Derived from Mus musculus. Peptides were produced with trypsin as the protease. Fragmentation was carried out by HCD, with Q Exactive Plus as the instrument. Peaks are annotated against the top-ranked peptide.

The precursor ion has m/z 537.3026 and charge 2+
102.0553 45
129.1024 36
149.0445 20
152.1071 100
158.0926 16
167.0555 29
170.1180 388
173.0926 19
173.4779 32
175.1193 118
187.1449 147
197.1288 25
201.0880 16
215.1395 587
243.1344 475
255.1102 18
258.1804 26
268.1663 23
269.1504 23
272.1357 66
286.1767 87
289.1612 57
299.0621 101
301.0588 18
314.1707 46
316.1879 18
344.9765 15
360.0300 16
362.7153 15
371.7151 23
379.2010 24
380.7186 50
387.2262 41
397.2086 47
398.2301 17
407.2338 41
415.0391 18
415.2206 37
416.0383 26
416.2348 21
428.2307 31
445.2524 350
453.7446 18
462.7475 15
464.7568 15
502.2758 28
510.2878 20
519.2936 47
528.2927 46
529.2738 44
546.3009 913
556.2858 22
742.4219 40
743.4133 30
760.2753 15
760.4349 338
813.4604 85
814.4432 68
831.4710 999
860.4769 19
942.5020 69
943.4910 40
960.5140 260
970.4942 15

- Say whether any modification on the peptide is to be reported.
  Yes, namely hydroxyisobutyrylation on K4.

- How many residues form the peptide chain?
  Peptide length = 9 residues.

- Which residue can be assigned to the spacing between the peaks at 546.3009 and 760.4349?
  Delta = 214.1340; match: lysine (K) with hydroxyisobutyrylation (residue mass 214.1317).

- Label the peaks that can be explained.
  175.12 is y1, 289.16 is y2, 445.25 is y4, 546.30 is y5, 760.43 is y6, 380.72 is y6^2+, 831.47 is y7, 416.23 is y7^2+, 960.51 is y8, 243.13 is b2, 314.17 is b3, 158.09 is y1-NH3, 272.14 is y2-NH3, 428.23 is y4-NH3, 529.27 is y5-NH3, 742.42 is y6-H2O, 743.41 is y6-NH3, 371.72 is y6-H2O^2+, 813.46 is y7-H2O, 814.44 is y7-NH3, 407.23 is y7-H2O^2+, 942.50 is y8-H2O, 943.49 is y8-NH3, 510.29 is b4-H2O, 215.14 is a2, 286.18 is a3, 173.09 is EA-CO internal, 201.09 is EA internal, 316.19 is K(hib)T internal, 387.23 is AK(hib)T internal, 397.21 is EAK(hib)-H2O internal, 415.22 is EAK(hib) internal, 102.06 is E immonium

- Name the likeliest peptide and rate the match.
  {"LEAK(hib)TGVNR": "90%"}

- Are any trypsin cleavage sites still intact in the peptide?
  None were missed.